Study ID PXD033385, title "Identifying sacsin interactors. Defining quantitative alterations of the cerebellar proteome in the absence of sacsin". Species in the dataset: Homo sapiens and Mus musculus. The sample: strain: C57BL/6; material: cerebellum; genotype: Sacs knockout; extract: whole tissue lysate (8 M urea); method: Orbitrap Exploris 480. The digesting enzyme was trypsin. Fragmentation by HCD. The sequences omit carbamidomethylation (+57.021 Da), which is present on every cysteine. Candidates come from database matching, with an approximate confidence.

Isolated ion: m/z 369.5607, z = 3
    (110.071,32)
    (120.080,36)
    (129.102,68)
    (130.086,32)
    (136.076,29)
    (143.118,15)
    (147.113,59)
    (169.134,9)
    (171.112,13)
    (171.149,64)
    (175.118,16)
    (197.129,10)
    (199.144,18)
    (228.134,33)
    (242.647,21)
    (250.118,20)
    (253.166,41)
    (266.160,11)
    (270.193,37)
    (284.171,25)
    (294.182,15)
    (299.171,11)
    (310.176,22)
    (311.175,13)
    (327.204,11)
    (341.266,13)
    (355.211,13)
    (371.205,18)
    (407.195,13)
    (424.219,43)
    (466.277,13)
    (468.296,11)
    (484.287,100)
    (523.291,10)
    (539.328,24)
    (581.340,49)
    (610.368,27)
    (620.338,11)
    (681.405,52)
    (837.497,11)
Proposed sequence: VVAGVAAALAHK - 0.99
Modified residues: none | Formula: C50H87N15O13 | Monoisotopic mass: 1105.6608 Da | Precursor mass error: -0.5 ppm | Backbone bonds with an ion: 10 of 11 | Precursor neutral mass: 1105.660 Da
Peak assignments:
    (110.071,32) (imm. H)
    (120.080,36) (unassigned)
    (129.102,68) (y1-H2O)
    (130.086,32) (y1-NH3)
    (136.076,29) (unassigned)
    (143.118,15) (unassigned)
    (147.113,59) (y1)
    (169.134,9) (unassigned)
    (171.112,13) (unassigned)
    (171.149,64) (a2)
    (175.118,16) (unassigned)
    (197.129,10) (unassigned)
    (199.144,18) (b2)
    (228.134,33) (int. VAG)
    (242.647,21) (unassigned)
    (250.118,20) (unassigned)
    (253.166,41) (unassigned)
    (266.160,11) (y2-H2O)
    (270.193,37) (unassigned)
    (284.171,25) (y2)
    (294.182,15) (unassigned)
    (299.171,11) (int. AGVA)
    (310.176,22) (unassigned)
    (311.175,13) (unassigned)
    (327.204,11) (b4)
    (341.266,13) (unassigned)
    (355.211,13) (y3)
    (371.205,18) (unassigned)
    (407.195,13) (unassigned)
    (424.219,43) (unassigned)
    (466.277,13) (unassigned)
    (468.296,11) (y4)
    (484.287,100) (unassigned)
    (523.291,10) (unassigned)
    (539.328,24) (y5)
    (581.340,49) (unassigned)
    (610.368,27) (y6)
    (620.338,11) (unassigned)
    (681.405,52) (y7)
    (837.497,11) (y9)